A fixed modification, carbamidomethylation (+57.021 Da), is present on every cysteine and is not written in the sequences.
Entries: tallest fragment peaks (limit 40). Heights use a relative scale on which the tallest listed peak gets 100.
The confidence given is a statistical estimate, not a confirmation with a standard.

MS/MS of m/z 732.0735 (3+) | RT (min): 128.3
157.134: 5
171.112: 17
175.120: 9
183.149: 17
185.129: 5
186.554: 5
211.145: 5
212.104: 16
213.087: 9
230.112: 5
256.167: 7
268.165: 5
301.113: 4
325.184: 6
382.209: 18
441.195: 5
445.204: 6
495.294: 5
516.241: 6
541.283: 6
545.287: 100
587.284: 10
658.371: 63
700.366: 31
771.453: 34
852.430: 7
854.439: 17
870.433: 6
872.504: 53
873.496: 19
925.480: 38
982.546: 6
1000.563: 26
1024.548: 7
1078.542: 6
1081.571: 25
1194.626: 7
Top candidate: LPFAEAAPGAVGLQTLLPAAMR
Confidence: confident, 99%
Runners-up: none found
Modified residues: none
Elemental formula: C100H164N26O27S
Calculated monoisotopic mass: 2193.1980 Da
Intensity explained: 82%
Protein: Dihydroorotase (Pden_2554, A1B547)
Location: 314-335
Neutral mass: 2193.199 Da
Residues whose order the peaks leave open: L1-P2, F3-A7, P8-G9, P18-M21
Assigned peaks:
157.134: 5 <none>
171.112: 17 <internal AV>
175.120: 9 <y1>
183.149: 17 <a2>
185.129: 5 <none>
186.554: 5 <none>
211.145: 5 <b2>
212.104: 16 <internal QT-H2O>
213.087: 9 <none>
230.112: 5 <internal QT>
256.167: 7 <none>
268.165: 5 <none>
301.113: 4 <none>
325.184: 6 <none>
382.209: 18 <internal PGAVG>
441.195: 5 <none>
445.204: 6 <none>
495.294: 5 <internal PGAVGL>
516.241: 6 <none>
541.283: 6 <none>
545.287: 100 <y5>
587.284: 10 <internal PFAEAA>
658.371: 63 <y6>
700.366: 31 <b7>
771.453: 34 <y7>
852.430: 7 <none>
854.439: 17 <b9>
870.433: 6 <none>
872.504: 53 <y8>
873.496: 19 <none>
925.480: 38 <b10>
982.546: 6 <y9-H2O>
1000.563: 26 <y9>
1024.548: 7 <b11>
1078.542: 6 <none>
1081.571: 25 <b12>
1194.626: 7 <none>

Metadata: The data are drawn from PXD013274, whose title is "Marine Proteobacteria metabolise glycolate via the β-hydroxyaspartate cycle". Source species: Paracoccus denitrificans PD1222. Sample conditions: strain: PD1222; material: cells; time: mid-exponential phase; extract: SDS lysate, tryptic peptides (SP3). Digestion enzyme: trypsin. Instrument of acquisition: Q Exactive.